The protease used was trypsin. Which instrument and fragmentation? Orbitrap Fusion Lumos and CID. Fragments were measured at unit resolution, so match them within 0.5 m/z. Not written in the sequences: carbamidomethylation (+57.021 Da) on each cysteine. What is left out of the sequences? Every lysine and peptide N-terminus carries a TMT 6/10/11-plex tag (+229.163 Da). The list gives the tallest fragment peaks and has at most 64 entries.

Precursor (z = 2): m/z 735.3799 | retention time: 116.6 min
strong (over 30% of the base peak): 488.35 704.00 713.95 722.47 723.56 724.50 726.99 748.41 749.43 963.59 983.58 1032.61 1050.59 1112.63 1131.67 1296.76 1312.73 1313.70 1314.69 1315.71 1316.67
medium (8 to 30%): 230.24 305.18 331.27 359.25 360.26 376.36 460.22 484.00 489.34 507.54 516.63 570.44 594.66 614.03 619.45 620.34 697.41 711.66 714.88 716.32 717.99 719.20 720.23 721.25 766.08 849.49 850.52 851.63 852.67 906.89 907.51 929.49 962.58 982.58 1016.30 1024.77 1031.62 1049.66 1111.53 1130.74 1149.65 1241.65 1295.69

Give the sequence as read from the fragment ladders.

Taking the precursor at m/z 735.3799 with its charge of 2+, we get a neutral mass of 1468.745 Da.

Here is the y series, read from the C-terminus and starting from water plus a proton (19.018):
y? 722.47: +703.45 = a gap of unknown composition
y? 982.58: +260.11 = perhaps E + M, or F + L/I, or L/I + M(+15.99), or P + Y (order unknown)
y? 1111.53: +128.95 = E
End of the y ladder to MH+: 358.22 = E with the terminal +229.16

Starting from a proton (1.007), the b series reads from the N-terminus:
b1 359.25: +358.24 = E with the terminal +229.16
b2 488.35: +129.10 = E
b3 619.45: +131.10 = M
b4 748.41: +128.96 = E
b5 849.49: +101.08 = T
b6 962.58: +113.09 = L/I
b7 1049.66: +87.08 = S
b9 1295.69: +246.03 = perhaps D + M, or F + V, or M(+15.99) + V (order unknown)
MH+ - H2O - last b ion: 156.05 = R

From these steps alone: EEMETLS[gap 246.03]R. Each L may be isoleucine.

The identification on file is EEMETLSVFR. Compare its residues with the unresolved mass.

246.03: VF, 246.137 by calculation
Whole peptide: calculated 1468.743 Da, measured 1468.745.

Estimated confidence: 99%
Fragment assignments:
m/z 305.18: y2-NH3
m/z 331.27: a1
m/z 359.25: b1
m/z 488.35: b2
m/z 489.34: b2 13C
m/z 619.45: b3
m/z 620.34: b3 13C
m/z 722.47: y6
m/z 748.41: b4
m/z 849.49: b5
m/z 962.58: b6
m/z 982.58: y8
m/z 1031.62: b7-H2O
m/z 1049.66: b7
m/z 1111.53: y9
m/z 1295.69: b9